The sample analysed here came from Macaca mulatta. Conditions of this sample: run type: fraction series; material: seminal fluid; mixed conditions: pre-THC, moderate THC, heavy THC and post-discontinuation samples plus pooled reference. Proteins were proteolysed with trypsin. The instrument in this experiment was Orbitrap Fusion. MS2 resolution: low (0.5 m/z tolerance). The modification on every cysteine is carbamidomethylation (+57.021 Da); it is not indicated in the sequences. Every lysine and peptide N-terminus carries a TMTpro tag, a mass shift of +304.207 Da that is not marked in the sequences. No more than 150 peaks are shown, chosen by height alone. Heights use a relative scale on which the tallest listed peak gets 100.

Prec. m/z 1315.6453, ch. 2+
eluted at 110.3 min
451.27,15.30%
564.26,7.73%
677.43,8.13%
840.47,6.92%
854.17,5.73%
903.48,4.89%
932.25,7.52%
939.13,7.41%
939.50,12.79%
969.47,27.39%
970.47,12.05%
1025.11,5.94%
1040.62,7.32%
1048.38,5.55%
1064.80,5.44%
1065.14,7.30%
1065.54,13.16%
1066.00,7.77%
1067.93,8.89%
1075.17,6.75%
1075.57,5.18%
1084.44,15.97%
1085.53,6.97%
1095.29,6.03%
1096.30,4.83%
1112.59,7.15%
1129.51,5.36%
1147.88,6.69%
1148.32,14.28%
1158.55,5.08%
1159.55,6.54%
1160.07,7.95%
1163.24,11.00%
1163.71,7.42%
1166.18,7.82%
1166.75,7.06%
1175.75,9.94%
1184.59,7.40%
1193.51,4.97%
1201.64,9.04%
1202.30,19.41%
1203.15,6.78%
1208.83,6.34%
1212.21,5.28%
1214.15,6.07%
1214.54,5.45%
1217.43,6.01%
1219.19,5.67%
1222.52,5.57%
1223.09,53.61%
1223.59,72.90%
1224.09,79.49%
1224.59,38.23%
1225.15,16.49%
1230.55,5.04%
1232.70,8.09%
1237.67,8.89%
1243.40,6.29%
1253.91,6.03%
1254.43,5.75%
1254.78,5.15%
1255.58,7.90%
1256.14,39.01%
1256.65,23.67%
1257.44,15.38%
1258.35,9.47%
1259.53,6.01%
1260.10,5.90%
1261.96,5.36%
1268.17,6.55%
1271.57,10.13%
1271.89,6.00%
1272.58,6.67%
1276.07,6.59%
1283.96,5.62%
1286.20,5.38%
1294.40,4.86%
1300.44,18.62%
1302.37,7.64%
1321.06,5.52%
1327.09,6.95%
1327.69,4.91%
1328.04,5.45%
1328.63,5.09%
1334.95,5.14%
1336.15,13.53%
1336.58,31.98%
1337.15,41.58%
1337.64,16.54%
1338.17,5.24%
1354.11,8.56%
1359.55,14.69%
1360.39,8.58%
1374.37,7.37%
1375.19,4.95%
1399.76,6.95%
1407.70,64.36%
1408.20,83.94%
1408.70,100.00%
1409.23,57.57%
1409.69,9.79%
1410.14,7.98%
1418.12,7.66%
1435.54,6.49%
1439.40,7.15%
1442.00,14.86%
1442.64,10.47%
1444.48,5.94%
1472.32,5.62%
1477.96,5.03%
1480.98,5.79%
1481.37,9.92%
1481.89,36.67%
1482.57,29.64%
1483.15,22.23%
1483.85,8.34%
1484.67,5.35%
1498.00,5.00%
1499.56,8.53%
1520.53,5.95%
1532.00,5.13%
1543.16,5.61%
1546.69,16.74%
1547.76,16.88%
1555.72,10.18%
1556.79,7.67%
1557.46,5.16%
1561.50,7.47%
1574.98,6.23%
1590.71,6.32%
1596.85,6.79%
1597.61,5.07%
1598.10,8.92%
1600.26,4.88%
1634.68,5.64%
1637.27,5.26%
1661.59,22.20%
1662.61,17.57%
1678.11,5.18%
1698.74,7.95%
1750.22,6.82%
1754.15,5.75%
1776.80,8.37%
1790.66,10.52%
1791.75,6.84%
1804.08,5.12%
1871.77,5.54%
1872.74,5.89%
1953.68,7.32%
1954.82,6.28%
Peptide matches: {"QNCFDDFQCAAEYLIK": "high"}
Mods: only the fixed ones | Formula: C104[13C]14H178N24[15N]4O35S2 | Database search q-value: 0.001 | Stretches of unproven order: Q1-F4, C9-A10
Annotated peaks: 451.27 -> y1 | 564.26 -> y2 | 677.43 -> y3 | 840.47 -> y4 | 1040.62 -> y6 | 1271.57 -> y8 | 1399.76 -> y9 | 1546.69 -> y10 | 1776.80 -> y12 | 854.17 -> b4 | 1084.44 -> b6 | 1359.55 -> b8 | 1590.71 -> b10 | 1661.59 -> b11 | 1790.66 -> b12 | 1953.68 -> b13 | 1214.54 -> b7-NH3 | 969.47 -> y5 or b5 | 1085.53 -> b6 M+1 | 1360.39 -> b8 M+1 | 1547.76 -> y10 M+1 | 1662.61 -> b11 M+1 | 1791.75 -> b12 M+1 | 1954.82 -> b13 M+1